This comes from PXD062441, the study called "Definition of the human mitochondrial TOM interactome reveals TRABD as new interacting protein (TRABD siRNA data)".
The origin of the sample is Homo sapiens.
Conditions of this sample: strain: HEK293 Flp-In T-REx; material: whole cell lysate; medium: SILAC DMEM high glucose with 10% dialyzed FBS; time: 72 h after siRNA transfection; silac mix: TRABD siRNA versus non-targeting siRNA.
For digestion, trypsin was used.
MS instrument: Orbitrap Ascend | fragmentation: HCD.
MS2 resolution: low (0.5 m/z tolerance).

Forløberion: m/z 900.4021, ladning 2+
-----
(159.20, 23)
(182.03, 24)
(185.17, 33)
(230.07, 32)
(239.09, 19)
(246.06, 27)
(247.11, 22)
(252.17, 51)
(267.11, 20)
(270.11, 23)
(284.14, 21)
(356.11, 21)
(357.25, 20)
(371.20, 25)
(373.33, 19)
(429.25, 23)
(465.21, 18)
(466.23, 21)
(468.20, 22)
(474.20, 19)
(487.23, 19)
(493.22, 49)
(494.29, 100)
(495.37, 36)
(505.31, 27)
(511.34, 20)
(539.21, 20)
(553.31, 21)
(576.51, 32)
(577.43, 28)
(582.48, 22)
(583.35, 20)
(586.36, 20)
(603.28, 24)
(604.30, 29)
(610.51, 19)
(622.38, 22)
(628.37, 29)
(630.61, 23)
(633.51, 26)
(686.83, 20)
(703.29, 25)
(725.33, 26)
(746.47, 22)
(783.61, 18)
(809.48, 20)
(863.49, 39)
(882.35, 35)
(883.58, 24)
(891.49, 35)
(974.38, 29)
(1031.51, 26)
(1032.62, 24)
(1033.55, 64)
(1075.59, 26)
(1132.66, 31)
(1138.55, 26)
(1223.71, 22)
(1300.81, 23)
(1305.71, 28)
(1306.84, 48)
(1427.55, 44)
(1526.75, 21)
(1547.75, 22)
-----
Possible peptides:
- AK[Label:13C(6)15N(2)]YPDYEVTWANDGY, 0.99
Mods: a heavy SILAC label on K2
Chemical formula: C77[13C]6H110N16[15N]2O27
Theoretical neutral mass: 1798.7930 Da
Residues the ladder does not order: A1-Y3, P4-Y6, E7-V8, A11-D13
Assignments: 159.20 [immonium W]; 182.03 [y1]; 239.09 [y2]; 371.20 [b3]; 468.20 [y4 or b4]; 539.21 [y5]; 725.33 [y6]; 746.47 [b6]; 891.49 [p-H2O^2+]; 974.38 [b8]; 1075.59 [b9]